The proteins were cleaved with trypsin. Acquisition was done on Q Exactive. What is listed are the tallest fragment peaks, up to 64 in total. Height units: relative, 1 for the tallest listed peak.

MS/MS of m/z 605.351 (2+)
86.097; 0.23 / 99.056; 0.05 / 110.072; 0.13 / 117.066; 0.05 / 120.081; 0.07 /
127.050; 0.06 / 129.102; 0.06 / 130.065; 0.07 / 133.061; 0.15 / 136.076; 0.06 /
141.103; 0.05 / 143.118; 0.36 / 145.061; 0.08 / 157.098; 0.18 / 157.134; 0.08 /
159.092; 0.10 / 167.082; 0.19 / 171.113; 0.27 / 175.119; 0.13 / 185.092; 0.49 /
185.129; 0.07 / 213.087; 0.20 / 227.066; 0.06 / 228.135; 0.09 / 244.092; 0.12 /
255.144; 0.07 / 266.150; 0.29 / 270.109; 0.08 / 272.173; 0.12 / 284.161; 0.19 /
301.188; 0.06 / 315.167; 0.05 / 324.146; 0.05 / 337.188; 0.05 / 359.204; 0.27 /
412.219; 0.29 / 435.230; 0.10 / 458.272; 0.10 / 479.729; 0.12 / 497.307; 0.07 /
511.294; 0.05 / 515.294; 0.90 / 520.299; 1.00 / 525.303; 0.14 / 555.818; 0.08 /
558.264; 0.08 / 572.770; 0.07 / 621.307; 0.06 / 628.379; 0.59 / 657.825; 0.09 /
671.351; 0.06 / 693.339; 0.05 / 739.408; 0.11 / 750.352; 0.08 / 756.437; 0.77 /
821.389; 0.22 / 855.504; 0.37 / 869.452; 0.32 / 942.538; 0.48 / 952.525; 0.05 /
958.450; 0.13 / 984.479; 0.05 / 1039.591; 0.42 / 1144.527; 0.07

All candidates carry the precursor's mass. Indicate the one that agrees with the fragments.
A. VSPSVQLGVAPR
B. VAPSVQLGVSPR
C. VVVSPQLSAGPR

Answer: B
Matching the b and y ions to the spectrum gives 4 for A, 13 for B and 3 for C.

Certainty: 99%
Assigned peaks:
86.10  L/I immonium
129.10  int GV-CO
143.12  a2
157.10  int GV
167.08  int PS-H2O
171.11  b2
175.12  y1
185.09  int PS
228.14  int VQ
255.14  y2-NH3
266.15  int PSV-H2O
272.17  y2
284.16  int PSV
315.17  int SVQ
337.19  b4-H2O
359.20  y3
412.22  int PSVQ
458.27  y4
511.29  y10-H2O++
515.29  y5
520.30  y10++
525.30  int PSVQL
555.82  y11++
628.38  y6
739.41  y7-NH3
756.44  y7
855.50  y8
942.54  y9
1039.59  y10
Probable second peptide in the scan: GSGNDAGIWHAEFQNGR (3+, m/z 605.94): b2 145.06, y5 621.31, y6 750.35, y7 821.39, y8 958.45, y9 1144.53